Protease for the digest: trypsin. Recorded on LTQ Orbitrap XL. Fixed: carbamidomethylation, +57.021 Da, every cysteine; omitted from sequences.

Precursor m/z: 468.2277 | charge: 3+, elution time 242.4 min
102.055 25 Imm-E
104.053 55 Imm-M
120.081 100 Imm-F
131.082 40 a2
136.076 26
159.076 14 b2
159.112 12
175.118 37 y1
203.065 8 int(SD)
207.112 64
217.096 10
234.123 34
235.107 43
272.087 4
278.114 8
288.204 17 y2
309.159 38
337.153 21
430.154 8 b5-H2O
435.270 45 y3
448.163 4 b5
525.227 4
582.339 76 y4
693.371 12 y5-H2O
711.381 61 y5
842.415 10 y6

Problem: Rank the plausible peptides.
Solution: SASDSLMEFFLR
Probability: 99%

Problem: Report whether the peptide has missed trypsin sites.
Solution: Zero missed sites.

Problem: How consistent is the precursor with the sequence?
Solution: The theoretical value, m/z 468.2272, yields a relative error of +1.0 ppm.